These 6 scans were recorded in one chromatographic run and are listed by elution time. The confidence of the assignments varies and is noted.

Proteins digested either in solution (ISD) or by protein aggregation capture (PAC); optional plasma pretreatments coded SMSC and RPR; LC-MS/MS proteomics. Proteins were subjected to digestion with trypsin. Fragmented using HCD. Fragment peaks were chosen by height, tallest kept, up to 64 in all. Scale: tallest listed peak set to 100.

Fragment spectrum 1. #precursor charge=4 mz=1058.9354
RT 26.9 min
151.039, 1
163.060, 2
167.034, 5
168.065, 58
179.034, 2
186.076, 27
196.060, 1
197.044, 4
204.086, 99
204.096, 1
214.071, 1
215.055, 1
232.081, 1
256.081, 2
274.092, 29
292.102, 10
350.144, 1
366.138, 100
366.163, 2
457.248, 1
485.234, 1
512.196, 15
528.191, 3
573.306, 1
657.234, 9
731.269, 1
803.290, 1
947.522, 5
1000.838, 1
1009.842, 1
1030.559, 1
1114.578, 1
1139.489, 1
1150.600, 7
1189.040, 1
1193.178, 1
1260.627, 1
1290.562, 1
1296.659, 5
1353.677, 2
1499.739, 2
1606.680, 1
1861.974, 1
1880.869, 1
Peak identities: no assignments
Peptide: no peptide assigned

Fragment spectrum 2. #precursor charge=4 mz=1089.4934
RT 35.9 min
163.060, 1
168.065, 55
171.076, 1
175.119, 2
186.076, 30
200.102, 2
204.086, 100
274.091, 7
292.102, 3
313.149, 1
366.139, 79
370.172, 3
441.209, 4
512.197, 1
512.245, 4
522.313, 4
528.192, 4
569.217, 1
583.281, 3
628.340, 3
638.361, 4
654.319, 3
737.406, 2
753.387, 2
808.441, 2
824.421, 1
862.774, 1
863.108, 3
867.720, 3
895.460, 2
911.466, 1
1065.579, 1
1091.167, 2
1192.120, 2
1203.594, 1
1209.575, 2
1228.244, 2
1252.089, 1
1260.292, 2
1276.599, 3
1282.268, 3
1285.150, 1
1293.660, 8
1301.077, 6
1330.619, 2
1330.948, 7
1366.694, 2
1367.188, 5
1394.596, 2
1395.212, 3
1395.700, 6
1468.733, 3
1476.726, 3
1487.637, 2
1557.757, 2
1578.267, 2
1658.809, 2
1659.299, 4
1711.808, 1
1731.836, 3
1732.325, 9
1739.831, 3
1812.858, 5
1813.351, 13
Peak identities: y1 175.119; y4 522.313; y6 737.406; y7 808.441; y10 1065.579; y16-NH3²⁺ 824.421; oxonium HexNAc-2H2O 168.065; oxonium HexNAc-H2O 186.076; oxonium HexNAc 204.086; oxonium HexHexNAc 366.139; oxonium HexHexNAcFuc 512.197; oxonium Hex2HexNAc 528.192; Y1³⁺ 862.774; Y1+Fuc³⁺ 911.466; Y0²⁺ 1192.120; Y1²⁺ 1293.660; Y1+Fuc²⁺ 1366.694; int NTP 313.149; Y1³⁺ M+1 863.108; Y1+Fuc²⁺ M+1 1367.188
Peptide: LGLSFNSISAVDNGSLANTPHLR carrying about 1972 Da of N-glycan of unsettled composition
Certainty: 0.90

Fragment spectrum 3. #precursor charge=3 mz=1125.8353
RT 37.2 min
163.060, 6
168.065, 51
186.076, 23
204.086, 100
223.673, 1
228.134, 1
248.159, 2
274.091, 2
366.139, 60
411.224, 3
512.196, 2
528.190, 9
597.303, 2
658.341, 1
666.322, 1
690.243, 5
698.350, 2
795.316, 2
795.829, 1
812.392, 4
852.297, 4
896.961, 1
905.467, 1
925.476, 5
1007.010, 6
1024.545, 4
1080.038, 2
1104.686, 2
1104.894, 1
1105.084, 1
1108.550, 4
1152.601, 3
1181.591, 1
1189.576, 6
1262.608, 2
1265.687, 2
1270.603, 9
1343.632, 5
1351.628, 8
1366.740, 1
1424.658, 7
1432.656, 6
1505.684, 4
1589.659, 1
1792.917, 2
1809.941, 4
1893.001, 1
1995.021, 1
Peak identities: y2 248.159; y3 411.224; y4 597.303; y5 698.350; y6 812.392; y7 925.476; y8 1024.545; y9 1152.601; y10 1265.687; y11 1366.740; b2 228.134; b6 658.341; oxonium HexNAc-2H2O 168.065; oxonium HexNAc-H2O 186.076; oxonium HexNAc 204.086; oxonium HexHexNAc 366.139; oxonium HexHexNAcFuc 512.196; oxonium Hex2HexNAc 528.190; Y0²⁺ 905.467; Y1²⁺ 1007.010; Y1+Fuc²⁺ 1080.038; Y2²⁺ 1108.550; Y3²⁺ 1189.576; Y4²⁺ 1270.603; Y5²⁺ 1351.628; Y0 1809.941
Peptide: LN[+1565.5601]DTTLQVLNTWYTK
Certainty: 0.90
PTMs: an N-glycan of composition HexNAc3Hex5Fuc1 on N2
Calculated monoisotopic mass: 3374.4910 Da

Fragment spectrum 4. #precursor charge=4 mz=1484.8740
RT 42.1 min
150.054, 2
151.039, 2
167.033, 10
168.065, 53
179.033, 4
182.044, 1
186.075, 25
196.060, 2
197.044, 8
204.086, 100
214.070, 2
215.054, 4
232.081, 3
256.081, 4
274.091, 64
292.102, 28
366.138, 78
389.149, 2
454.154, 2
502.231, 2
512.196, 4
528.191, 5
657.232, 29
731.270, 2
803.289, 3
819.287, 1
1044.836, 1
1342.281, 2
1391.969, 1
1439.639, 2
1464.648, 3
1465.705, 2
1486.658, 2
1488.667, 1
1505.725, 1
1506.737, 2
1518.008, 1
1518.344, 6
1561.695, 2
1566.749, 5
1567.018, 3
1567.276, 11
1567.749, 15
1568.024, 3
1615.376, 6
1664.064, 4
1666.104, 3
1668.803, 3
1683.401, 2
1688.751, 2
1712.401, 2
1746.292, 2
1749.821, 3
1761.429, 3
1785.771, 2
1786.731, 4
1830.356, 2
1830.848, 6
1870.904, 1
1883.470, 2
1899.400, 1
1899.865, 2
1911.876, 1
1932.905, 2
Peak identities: no assignments
Peptide: no peptide assigned

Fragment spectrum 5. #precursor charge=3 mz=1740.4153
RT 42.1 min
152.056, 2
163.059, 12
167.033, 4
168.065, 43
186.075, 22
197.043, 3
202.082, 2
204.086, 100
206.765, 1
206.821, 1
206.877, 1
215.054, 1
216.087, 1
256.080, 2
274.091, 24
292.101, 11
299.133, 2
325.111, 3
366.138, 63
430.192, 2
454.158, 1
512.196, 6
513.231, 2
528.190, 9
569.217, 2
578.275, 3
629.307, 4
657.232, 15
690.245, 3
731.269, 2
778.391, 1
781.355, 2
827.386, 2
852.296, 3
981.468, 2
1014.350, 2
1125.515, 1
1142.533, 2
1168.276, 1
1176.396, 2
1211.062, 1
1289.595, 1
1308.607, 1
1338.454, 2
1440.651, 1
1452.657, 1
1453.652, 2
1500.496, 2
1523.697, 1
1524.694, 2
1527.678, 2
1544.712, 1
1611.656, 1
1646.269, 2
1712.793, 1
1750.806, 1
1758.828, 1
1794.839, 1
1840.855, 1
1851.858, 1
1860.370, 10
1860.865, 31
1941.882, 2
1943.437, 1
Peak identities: y5 578.275; y7 778.391; y17 1794.839; b2 202.082; b4 430.192; b8 827.386; b11 1142.533; b12 1289.595; b13 1452.657; b14 1523.697; oxonium HexNAc-2H2O 168.065; oxonium HexNAc-H2O 186.075; oxonium HexNAc 204.086; oxonium HexHexNAc 366.138; oxonium Hex2HexNAc 528.190; Y0²⁺ 1758.828; Y1²⁺ 1860.370; int PSN 299.133; int PSNVD 513.231; b13 M+1 1453.652; b14 M+1 1524.694; Y1²⁺ M+1 1860.865
Peptide: SNLDPSNVDSLFYAAQASQALSGC[+57.0215]EISISNETK plus an N-glycan near 1703 Da; its composition is open
Certainty: 0.90

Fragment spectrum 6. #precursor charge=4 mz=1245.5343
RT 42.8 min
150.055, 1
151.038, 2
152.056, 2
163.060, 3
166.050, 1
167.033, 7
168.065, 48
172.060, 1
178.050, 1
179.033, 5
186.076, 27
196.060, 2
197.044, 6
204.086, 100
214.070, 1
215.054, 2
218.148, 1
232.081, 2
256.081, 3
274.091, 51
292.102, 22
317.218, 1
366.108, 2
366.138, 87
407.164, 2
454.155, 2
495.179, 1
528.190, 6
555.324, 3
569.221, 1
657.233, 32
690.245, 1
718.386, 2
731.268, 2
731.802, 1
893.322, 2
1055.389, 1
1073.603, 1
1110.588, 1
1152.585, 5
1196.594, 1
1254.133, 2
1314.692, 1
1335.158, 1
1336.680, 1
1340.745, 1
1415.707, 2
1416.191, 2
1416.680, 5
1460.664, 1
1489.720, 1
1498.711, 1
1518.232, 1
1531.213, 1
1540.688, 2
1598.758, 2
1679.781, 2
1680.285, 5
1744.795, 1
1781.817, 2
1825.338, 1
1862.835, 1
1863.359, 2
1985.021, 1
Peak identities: y2 218.148; y3 317.218; y6 718.386; y9 1073.603; y18-NH3 1985.021; oxonium HexNAc-2H2O 168.065; oxonium HexNAc-H2O 186.076; oxonium HexNAc 204.086; oxonium NeuAc-H2O 274.091; oxonium NeuAc 292.102; oxonium HexHexNAc 366.138; oxonium Hex2HexNAc 528.190; oxonium HexHexNAcNeuAc 657.233; Y1²⁺ 1152.585; Y2²⁺ 1254.133; Y3²⁺ 1335.158; Y4²⁺ 1416.191
Peptide: VLSNNSDANLELINTWVAK plus an N-glycan near 2878 Da; its composition is open
Certainty: 0.90